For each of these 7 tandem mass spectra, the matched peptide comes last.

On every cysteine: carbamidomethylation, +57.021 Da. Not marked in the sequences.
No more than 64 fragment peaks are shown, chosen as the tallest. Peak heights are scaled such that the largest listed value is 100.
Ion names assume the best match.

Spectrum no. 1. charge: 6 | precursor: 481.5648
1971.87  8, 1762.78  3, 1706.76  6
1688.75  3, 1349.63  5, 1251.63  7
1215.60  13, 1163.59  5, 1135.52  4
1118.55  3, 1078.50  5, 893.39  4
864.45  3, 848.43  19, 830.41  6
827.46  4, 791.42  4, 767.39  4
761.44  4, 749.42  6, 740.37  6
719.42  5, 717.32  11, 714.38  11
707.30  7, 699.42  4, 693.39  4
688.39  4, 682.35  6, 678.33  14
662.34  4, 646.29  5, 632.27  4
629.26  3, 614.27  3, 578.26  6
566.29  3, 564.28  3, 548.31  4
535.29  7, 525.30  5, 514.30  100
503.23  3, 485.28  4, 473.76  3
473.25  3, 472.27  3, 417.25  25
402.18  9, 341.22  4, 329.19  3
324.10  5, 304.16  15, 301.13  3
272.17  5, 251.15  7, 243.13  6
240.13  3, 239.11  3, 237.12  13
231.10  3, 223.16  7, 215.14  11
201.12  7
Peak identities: 514.30 y4; 417.25 y3; 304.16 y2; 1215.60 b10; 237.12 a2; 215.14 internal-IT; 402.18 b3; 682.35 y6-18; 243.13 internal-LE; 632.27 b5; 893.39 b7; 301.13 internal-YH; 503.23 b4; 614.27 b5-18; 1118.55 y19-17^2; 239.11 internal-HT
Top candidate: TYHTEFNPPKEHMKDDITGEPLER
Probability: 90%
Other possibilities: nothing close
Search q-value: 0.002

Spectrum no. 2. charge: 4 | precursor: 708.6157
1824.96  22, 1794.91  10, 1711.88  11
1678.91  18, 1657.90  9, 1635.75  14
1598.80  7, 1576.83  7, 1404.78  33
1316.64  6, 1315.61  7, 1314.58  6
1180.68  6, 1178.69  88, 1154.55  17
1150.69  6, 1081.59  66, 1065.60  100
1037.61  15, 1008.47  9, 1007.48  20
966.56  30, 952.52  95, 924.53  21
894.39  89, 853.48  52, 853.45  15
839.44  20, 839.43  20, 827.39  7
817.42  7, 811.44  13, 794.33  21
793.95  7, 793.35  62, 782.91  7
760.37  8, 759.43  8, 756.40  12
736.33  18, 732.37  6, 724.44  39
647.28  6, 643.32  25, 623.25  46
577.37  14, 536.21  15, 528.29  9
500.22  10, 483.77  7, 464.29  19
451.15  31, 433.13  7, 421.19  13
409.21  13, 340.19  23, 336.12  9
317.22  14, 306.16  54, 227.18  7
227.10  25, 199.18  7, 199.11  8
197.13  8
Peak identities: 1065.60 b10; 952.52 b9; 894.39 y8; 1178.69 b11; 793.35 y7; 306.16 y2; 623.25 y5; 1404.78 b13; 227.10 internal-PE; 643.32 b6; 340.19 internal-LPE; 1824.96 b16; 924.53 a9; 839.43 b8; 1007.48 y9; 736.33 y6; 1154.55 y10; 1037.61 a10; 536.21 y4; 1635.75 y14-18; 811.44 a8; 421.19 y3; 500.22 internal-PELC; 528.29 b5; 760.37 internal-PELCFL; 759.43 b14^2; 199.11 internal-PE-28; 197.13 internal-PV; 827.39 y14^2; 227.18 internal-LL; 199.18 internal-LL-28; 1150.69 a11; 1314.58 y11; 647.28 internal-PELCF
Top candidate: RKGADDPVLLLPELCFLTGLSDDMR
Probability: 99%
Other possibilities: nothing close
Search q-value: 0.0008

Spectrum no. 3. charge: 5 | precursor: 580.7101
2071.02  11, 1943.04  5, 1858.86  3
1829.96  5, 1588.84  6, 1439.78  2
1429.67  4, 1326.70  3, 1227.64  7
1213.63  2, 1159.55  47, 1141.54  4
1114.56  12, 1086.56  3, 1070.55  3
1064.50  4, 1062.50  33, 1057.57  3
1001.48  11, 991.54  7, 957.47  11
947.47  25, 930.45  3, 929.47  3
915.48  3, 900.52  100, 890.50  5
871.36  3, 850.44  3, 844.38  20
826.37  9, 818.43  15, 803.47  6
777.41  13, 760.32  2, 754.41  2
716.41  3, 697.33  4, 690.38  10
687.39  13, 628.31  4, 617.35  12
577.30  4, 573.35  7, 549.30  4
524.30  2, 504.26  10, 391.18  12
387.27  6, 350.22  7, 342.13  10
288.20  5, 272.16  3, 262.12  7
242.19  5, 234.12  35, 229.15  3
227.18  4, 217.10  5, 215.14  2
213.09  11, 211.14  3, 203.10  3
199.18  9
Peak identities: 844.38 b7; 391.18 y3; 617.35 y5; 2071.02 b18; 957.47 b8; 504.26 y4; 826.37 b7-18; 350.22 b3; 1588.84 y14; 1829.96 y16; 1943.04 y17; 628.31 b5; 577.30 precursor-17^5; 697.33 b6-18; 716.41 y6; 915.48 y16^2; 850.44 y15-17^2; 1070.55 b9; 929.47 y24^3
Top candidate: IVHYDSELLLQGVHDHVDIVLLKDE
Probability: 99%
Other possibilities: nothing close
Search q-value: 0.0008

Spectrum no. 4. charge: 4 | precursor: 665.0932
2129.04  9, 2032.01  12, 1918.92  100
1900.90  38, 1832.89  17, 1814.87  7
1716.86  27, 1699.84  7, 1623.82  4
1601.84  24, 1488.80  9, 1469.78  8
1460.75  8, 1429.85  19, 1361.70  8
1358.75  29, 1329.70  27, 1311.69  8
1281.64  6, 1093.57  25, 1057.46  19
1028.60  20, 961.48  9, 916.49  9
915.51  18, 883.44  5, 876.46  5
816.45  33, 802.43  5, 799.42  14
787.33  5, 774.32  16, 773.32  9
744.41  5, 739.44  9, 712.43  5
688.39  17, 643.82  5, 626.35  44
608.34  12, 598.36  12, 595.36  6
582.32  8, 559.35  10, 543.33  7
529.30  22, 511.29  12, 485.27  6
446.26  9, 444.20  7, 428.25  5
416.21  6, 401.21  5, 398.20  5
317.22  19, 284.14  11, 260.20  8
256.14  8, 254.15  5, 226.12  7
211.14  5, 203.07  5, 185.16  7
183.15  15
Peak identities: 1918.92 y17; 626.35 b6; 1900.90 y17-18; 816.45 y7; 1358.75 y12; 1716.86 y15; 1601.84 y14; 529.30 b5; 1028.60 y9; 317.22 y3; 915.51 y8; 688.39 y6; 183.15 internal-PI-28; 799.42 y7-17; 2032.01 y18; 608.34 b6-18; 598.36 a6; 511.29 b5-18; 559.35 y5; 739.44 b7; 446.26 y4; 256.14 b5-18^2; 260.20 y2; 1469.78 y13-18; 1814.87 y16-17; 1699.84 y15-17; 416.21 internal-KDAT; 203.07 internal-SD; 211.14 internal-PI; 428.25 b4; 744.41 y13^2
Top candidate: IKDATPISDDNESDKLVQELEGLK
Probability: 99%
Other possibilities: nothing close
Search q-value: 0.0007

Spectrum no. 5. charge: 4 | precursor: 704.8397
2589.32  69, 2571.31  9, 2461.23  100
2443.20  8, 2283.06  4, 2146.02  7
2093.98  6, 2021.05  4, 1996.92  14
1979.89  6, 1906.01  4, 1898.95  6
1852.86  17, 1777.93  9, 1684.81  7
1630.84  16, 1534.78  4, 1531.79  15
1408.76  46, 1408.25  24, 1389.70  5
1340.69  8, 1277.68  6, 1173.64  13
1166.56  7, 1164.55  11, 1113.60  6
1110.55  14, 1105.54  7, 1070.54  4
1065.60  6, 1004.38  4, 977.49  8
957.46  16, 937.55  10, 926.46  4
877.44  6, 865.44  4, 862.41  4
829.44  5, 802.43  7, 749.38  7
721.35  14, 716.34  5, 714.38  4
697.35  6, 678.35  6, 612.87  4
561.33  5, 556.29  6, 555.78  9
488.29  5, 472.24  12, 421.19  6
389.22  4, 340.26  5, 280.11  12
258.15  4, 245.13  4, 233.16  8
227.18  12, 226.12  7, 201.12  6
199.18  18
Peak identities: 1996.92 b18; 721.35 y6; 280.11 a2; 1164.55 y11; 749.38 y14^2; 2146.02 y20; 421.19 b3; 877.44 y8; 561.33 y5; 258.15 y2-18; 2283.06 y21
Top candidate: CFLIHSGVEEFPHVSEAGVCTALEK
Probability: 90%
Other possibilities: nothing close
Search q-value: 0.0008

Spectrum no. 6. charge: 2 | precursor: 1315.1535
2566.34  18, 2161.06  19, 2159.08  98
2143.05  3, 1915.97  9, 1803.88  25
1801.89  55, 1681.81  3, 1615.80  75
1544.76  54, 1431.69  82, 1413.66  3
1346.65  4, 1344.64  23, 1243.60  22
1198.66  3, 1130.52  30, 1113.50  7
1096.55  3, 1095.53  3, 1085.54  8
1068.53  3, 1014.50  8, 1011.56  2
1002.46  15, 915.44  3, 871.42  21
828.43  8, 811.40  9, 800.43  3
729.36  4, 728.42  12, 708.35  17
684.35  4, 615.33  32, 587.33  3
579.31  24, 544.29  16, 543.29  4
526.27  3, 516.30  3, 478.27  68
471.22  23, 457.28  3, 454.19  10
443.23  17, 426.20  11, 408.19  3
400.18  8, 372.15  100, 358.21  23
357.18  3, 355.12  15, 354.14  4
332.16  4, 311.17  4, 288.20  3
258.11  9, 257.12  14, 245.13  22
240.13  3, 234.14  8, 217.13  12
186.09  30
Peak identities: 372.15 b4; 2159.08 y18; 1431.69 y12; 1615.80 y14; 478.27 y4; 1801.89 y15; 1544.76 y13; 615.33 internal-PFLWA; 186.09 b2; 1130.52 y9; 579.31 y5; 358.21 internal-PFL; 471.22 b5; 1344.64 y11; 1243.60 y10; 245.13 internal-PF; 871.42 y7; 708.35 y6; 443.23 a5; 544.29 internal-PFLW; 355.12 b4-17; 1002.46 y8; 257.12 b3; 728.42 internal-PFLWAI; 217.13 internal-PF-28; 454.19 b5-17; 811.40 b8-17; 258.11 internal-AAD; 1085.54 b10; 234.14 y2; 828.43 b8; 1014.50 b9; 1113.50 y9-17; 332.16 internal-PFS; 354.14 b4-18; 457.28 internal-VPFL; 800.43 a8; 1413.66 y12-18; 1068.53 b10-17; 357.18 internal-AADV
Top candidate: NAADVPFLWAISTLQMYETPFSK
Probability: 99%
Other possibilities: nothing close
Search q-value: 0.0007

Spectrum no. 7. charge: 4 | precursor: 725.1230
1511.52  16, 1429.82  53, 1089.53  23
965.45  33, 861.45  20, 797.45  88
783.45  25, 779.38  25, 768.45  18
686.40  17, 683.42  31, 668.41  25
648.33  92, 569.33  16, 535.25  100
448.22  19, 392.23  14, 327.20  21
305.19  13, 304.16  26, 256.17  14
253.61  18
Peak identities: 535.25 y5; 648.33 y6; 797.45 b7; 965.45 y8; 304.16 y2; 779.38 y7; 668.41 b6; 448.22 y4
Top candidate: LRDVAIEPQNCIPDVIVWMISGSER
Probability: 90%
Other possibilities: nothing close
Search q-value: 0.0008

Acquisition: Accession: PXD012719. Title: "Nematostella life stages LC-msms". The sample was sourced from Nematostella vectensis. The proteins underwent trypsin digestion. The instrument in this experiment was Q Exactive. Fragment peaks have been charge-reduced to 1+ wherever their charge could be determined.